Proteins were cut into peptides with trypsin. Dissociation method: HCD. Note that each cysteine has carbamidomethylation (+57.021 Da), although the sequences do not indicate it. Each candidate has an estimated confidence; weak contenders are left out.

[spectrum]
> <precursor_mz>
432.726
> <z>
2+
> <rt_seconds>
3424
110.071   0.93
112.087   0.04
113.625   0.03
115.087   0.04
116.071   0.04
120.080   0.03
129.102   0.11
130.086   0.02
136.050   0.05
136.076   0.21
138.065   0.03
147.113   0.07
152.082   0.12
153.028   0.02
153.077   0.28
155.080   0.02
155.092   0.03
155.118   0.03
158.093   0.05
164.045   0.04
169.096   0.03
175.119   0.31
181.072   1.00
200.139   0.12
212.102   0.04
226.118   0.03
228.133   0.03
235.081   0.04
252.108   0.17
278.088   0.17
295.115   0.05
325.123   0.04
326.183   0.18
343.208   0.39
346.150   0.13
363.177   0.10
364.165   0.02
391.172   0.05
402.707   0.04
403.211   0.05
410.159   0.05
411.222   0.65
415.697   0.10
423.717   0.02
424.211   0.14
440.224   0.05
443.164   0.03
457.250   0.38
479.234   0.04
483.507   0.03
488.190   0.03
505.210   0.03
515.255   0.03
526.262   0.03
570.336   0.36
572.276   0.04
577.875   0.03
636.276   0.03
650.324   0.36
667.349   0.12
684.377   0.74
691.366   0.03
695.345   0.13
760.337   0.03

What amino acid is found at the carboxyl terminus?
R, arginine.

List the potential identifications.
(carb)-HNLNPAR
Confidence: 0.99

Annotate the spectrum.
175.12 = y1 +R, 343.21 = y3 +PA, 457.25 = y4 +N, 570.34 = y5 +L, 684.38 = y6 +N, 181.07 = b1 +(carb)-H, 295.12 = b2 +N, 158.09 = y1-NH3, 326.18 = y3-NH3, 440.22 = y4-NH3, 667.35 = y6-NH3, 278.09 = b2-NH3, 391.17 = b3-NH3, 505.21 = b4-NH3, 153.08 = a1, 423.72 = p-H2O²⁺, 424.21 = p-NH3²⁺, 169.10 = internal PA, 200.14 = internal NL-CO, 212.10 = internal NP, 228.13 = internal NL, 110.07 = Imm-H, 112.09 = Imm-R-NH3

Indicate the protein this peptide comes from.
Pepsin A-4 (PGA4, P0DJD7), residues 45 to 51; number of other genes with the same peptide: 2.

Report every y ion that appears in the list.
y1, y3, y4, y5 and y6.